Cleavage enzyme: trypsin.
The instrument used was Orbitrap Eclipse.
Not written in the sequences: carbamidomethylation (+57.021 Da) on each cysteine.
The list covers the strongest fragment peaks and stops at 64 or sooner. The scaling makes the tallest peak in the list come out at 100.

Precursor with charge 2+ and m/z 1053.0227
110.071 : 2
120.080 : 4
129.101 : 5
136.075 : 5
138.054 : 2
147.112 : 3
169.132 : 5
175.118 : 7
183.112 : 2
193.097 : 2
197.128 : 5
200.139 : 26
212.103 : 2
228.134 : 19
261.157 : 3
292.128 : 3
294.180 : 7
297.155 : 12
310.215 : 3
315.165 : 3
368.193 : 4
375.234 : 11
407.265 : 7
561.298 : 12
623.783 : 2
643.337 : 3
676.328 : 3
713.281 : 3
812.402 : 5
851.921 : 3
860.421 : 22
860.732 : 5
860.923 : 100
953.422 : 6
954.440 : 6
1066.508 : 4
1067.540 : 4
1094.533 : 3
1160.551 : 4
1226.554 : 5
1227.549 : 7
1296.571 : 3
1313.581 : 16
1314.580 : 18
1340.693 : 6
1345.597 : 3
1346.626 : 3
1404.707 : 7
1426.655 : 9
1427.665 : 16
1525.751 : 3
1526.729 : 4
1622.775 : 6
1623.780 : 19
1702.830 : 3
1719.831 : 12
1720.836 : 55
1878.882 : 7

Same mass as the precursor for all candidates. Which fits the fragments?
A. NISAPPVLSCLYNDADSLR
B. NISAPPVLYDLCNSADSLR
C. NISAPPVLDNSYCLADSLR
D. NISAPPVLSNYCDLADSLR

Pick A, NISAPPVLSCLYNDADSLR. Matched b and y ions: 15 for A, 11 for B, 11 for C and 12 for D.

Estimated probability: 99%
Fragment ions: 136.075 = immonium Y, 175.118 = y1, 200.139 = a2, 228.134 = b2, 294.180 = PPV internal, 297.155 = b3-H2O, 315.165 = b3, 368.193 = b4-H2O, 375.234 = y3, 407.265 = PPVL internal, 561.298 = y5, 676.328 = y6, 851.921 = y15-NH3++, 860.421 = y15++, 953.422 = y8, 1066.508 = y9, 1226.554 = y10, 1227.549 = y10 M+1, 1296.571 = y11-NH3, 1313.581 = y11, 1314.580 = y11 M+1, 1426.655 = y12, 1525.751 = y13, 1526.729 = b14-H2O, 1622.775 = y14, 1702.830 = y15-NH3, 1719.831 = y15